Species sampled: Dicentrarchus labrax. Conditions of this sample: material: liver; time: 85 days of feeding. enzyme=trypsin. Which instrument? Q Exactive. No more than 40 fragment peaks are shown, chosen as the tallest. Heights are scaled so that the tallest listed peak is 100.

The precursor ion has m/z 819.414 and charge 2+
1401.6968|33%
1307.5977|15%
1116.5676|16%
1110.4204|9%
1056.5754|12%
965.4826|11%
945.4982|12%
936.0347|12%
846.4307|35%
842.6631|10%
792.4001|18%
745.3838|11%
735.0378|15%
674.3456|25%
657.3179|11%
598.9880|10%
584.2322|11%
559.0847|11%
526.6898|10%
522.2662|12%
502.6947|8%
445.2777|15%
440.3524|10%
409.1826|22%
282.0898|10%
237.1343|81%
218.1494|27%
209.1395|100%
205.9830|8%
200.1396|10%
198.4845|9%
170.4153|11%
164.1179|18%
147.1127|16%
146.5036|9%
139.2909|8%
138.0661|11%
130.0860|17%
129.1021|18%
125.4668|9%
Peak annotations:
* 147.1127 = y1+
* 218.1494 = y2+
* 445.2777 = y4+
* 674.3456 = y7+
* 745.3838 = y8+
* 846.4307 = y9+
* 945.4982 = y10+
* 1116.5676 = y12+
* 1401.6968 = y15+
* 237.1343 = b2+
* 409.1826 = b4+
* 522.2662 = b5+
* 792.4001 = b8+
* 1307.5977 = b14+
* 129.1021 = y1-H2O+
* 130.0860 = y1-NH3+
* 200.1396 = y2-H2O+
* 657.3179 = y7-NH3+
* 209.1395 = a2+
Putative IDs:
1. HVGDLGNVTAGGDNIAK (confidence 0.99)
Elemental formula: C68H112N22O25
Theoretical neutral mass: 1636.8169 Da
Bond coverage: 11 of 16
Source protein: Superoxide dismutase [Cu-Zn] (sod1, A0A8P4KCX6)
Residues: 81-97
Precursor neutral mass: 1636.813 Da